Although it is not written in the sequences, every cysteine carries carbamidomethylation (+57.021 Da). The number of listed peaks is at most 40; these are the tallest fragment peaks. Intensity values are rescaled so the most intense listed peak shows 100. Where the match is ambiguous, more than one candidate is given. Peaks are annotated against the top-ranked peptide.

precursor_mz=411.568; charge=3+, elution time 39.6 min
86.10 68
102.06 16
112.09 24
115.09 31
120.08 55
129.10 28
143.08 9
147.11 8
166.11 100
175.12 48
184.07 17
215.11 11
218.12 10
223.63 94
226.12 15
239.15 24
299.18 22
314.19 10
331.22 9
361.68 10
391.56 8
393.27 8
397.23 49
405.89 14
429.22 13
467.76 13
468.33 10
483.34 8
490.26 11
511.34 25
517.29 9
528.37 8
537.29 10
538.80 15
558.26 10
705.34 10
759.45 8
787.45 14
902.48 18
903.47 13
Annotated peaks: y2^2 166.11 | y3^2 223.63 | imm(L/I) 86.10 | imm(F) 120.08 | y1 175.12 | a1 115.09 | b4 511.34 | imm(R-NH3) 112.09 | b2 299.18 | b7 902.48 | imm(E) 102.06 | p-NH3^3 405.89 | b6 787.45 | y3-NH3 429.22 | y7^2 467.76 | y3-NH3^2 215.11 | y2-NH3 314.19 | y5^2 361.68 | y8-NH3^2 537.29 | y4-NH3 558.26 | y5-NH3 705.34 | b1 143.08 | y2 331.22 | a4 483.34 | a6 759.45
Peptide call: [Carbamyl]-VRLVFEDRR (prob. 0.65)
Neutral mass: 1231.682 Da

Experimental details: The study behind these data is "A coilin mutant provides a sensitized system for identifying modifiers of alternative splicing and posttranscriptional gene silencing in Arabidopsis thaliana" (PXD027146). Sample species: Arabidopsis thaliana. Conditions of this sample: strain: Col-0; material: seedlings; time: 2 weeks old. Enzymatic digestion was performed using trypsin. Acquired on Q Exactive with HCD.